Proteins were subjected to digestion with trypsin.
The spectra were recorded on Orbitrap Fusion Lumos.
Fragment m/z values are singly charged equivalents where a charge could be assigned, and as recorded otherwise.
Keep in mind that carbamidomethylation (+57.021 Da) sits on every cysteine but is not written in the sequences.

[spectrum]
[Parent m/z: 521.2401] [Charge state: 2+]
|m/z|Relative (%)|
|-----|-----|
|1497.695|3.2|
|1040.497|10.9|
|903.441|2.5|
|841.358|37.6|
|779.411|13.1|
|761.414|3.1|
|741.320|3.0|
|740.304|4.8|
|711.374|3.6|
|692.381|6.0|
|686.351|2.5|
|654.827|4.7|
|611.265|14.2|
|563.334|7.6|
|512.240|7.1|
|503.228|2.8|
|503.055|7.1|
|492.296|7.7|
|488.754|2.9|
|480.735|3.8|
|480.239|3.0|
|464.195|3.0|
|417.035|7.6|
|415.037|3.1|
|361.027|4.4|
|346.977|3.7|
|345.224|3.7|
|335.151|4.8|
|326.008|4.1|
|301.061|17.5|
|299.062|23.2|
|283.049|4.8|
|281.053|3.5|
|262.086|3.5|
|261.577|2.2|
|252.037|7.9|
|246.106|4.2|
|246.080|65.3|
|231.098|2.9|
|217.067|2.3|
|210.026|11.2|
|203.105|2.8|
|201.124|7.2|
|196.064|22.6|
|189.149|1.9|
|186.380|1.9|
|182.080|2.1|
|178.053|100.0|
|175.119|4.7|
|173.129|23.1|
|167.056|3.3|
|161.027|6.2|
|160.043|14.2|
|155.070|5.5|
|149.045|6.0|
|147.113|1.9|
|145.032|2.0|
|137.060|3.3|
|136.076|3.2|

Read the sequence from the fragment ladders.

The neutral mass of the precursor (m/z 521.2401, 2+) is 1040.466 Da.

y series read C-terminus first; origin at water plus a proton (19.018):
y1 175.119: +156.101 = R
y2 335.151: +160.032 = C(+57.02)
y3 464.195: +129.044 = E
y4 611.265: +147.070 = F
y5 740.304: +129.039 = E
y6 841.358: +101.054 = T
MH+ minus the last y ion: 200.11 = a gap, perhaps L/I + S, or T + V

From these steps alone: [200.11]TEFECR.

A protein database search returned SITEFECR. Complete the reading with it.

SI accounts for the 200.11 gap (calc. 200.116).
The whole peptide comes to 1040.460 Da, against 1040.466 measured.

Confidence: 90%
Marked peaks:
a2 173.129
y1 175.119
b2 201.124
y2 335.151
y3 464.195
p-H2O++ 512.240
y4 611.265
y5 740.304
y6 841.358